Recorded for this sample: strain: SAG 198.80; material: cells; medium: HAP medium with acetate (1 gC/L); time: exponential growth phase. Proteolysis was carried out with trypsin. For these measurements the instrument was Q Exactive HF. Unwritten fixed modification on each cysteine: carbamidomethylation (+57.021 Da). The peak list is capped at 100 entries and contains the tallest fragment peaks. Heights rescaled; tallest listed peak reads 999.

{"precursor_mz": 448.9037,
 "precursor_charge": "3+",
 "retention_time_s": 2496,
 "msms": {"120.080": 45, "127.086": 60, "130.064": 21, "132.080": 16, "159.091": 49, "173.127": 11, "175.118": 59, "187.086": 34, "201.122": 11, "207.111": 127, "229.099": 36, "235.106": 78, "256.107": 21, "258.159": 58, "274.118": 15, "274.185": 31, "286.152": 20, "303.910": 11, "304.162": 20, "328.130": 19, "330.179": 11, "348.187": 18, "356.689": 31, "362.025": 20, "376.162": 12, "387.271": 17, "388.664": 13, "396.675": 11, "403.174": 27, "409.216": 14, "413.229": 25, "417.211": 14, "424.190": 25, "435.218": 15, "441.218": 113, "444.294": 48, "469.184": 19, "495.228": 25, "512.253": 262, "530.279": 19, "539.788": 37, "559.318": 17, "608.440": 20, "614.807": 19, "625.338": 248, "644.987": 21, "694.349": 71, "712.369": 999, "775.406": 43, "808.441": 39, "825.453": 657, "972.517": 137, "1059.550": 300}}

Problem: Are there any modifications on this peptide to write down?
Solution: None.

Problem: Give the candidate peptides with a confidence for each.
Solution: VWSFLSLAHER (99%)

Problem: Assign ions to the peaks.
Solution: y1 at 175.118 | y2 at 304.162 | y3 at 441.218 | y4 at 512.253 | y5 at 625.338 | y6 at 712.369 | y6++ at 356.689 | y7 at 825.453 | y7++ at 413.229 | y8 at 972.517 | y9 at 1059.550 | y9++ at 530.279 | b2 at 286.152 | y3-NH3 at 424.190 | y4-NH3 at 495.228 | y10-NH3++ at 614.807 | a2 at 258.159 | internal LS-CO at 173.127 | internal LS at 201.122 | internal SF-CO at 207.111 | internal SF at 235.106 | internal WS-H2O at 256.107 | internal WS at 274.118 | internal SFL-H2O at 330.179 | internal SFL at 348.187 | internal SLAH at 409.216 | internal SFLS at 435.218 | F immonium at 120.080 | W immonium at 159.091

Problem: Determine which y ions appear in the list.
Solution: y1, y2, y3, y4, y5, y6, y7, y8 and y9.

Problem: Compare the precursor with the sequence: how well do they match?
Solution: From the calculated m/z, 448.9068, an error of -6.9 ppm follows.